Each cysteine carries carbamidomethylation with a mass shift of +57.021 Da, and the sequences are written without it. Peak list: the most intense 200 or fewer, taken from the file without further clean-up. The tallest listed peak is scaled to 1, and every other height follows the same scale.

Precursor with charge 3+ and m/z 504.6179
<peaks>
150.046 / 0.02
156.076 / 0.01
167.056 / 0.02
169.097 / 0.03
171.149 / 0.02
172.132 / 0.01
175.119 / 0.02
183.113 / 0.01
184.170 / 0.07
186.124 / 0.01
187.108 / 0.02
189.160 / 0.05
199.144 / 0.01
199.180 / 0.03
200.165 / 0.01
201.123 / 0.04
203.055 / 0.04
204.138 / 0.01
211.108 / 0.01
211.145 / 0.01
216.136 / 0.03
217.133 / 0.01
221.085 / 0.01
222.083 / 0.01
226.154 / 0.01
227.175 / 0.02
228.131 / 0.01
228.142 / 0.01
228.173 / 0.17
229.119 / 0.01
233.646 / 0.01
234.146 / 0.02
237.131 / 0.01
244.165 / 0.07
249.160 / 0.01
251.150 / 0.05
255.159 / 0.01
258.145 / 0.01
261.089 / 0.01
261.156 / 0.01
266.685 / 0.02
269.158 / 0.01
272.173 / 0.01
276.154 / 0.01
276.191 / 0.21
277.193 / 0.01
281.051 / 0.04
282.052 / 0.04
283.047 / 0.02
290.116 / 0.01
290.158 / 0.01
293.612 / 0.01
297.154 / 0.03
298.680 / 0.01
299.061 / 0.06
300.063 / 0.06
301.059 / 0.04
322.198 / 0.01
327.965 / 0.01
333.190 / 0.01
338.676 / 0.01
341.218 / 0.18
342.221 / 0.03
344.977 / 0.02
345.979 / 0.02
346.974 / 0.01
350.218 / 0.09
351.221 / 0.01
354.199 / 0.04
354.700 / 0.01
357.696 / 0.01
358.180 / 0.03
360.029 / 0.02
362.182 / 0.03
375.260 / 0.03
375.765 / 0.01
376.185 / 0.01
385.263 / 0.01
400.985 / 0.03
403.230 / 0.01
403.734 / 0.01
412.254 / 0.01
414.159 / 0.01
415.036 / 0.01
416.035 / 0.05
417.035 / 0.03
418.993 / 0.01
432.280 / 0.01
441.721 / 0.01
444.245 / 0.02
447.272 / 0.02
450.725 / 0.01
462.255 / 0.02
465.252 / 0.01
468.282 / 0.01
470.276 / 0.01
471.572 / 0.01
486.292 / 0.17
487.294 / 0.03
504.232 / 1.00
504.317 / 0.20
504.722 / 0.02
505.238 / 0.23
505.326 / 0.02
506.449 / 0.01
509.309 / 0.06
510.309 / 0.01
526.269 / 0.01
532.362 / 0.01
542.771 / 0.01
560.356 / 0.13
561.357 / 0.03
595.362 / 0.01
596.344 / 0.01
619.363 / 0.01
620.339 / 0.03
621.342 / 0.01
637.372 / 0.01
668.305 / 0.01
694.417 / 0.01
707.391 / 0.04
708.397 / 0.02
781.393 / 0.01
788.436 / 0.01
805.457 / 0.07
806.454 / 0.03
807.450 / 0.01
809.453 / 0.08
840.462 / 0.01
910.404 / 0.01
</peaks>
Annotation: 226.154: y2-H2O, 244.165: y2, 251.150: b2, 255.159: y5(2+), 297.154: int(PAQ), 341.218: y3, 342.221: y3 isotope, 350.218: b3, 351.221: b3 isotope, 354.199: b6(2+), 354.700: b6(2+) isotope, 358.180: int(PLM(ox)), 403.230: y8(2+), 403.734: y8(2+) isotope, 412.254: y4, 447.272: b4, 509.309: y5, 510.309: y5 isotope, 526.269: int(PLM(ox)PA), 532.362: a5, 560.356: b5, 561.357: b5 isotope, 620.339: y6-NH3, 621.342: y6-NH3 isotope, 637.372: y6, 707.391: b6, 708.397: b6 isotope, 788.436: y8-NH3, 805.457: y8, 806.454: y8 isotope
Assignment: LHVPLM(ox)PAQPAPPK [near certain, 99%]
PTMs: oxidation on M6
Formula: C70H114N18O17S
Error: -0.7 ppm

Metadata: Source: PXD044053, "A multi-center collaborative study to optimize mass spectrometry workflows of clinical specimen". Species of origin: Homo sapiens. The digesting enzyme was trypsin. Fragmentation = HCD.